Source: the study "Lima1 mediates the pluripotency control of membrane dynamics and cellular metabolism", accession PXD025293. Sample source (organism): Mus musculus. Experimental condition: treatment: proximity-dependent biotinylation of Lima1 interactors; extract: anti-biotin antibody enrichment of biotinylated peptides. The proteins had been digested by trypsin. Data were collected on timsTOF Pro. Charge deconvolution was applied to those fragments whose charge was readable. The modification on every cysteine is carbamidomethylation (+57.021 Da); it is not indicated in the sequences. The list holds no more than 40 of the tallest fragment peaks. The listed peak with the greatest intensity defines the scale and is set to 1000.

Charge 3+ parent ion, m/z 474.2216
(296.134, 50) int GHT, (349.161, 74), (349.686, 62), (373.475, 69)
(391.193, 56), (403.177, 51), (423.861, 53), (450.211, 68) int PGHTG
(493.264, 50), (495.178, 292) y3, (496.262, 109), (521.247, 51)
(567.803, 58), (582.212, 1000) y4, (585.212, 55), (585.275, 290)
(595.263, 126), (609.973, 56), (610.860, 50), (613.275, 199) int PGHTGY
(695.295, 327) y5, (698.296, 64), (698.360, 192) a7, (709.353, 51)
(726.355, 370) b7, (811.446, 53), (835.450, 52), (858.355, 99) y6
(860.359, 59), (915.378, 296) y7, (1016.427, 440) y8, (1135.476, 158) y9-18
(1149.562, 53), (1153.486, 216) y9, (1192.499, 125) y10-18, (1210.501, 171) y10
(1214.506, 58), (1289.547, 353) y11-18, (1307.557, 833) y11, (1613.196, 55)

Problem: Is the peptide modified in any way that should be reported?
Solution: No, there is none to report.

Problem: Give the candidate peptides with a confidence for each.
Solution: LPGHTGYLSCCR
Match confidence: high
Alternative assignments: -

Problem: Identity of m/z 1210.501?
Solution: The signal at m/z 1210.501 is annotated y10: the last 10 residues (GHTGYLSCCR), charge 1+.

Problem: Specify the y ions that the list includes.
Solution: y3, y4, y5, y6, y7, y8, y9, y10 and y11.

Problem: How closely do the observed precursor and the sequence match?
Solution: +3.0 ppm, based on a calculated m/z of 474.2202.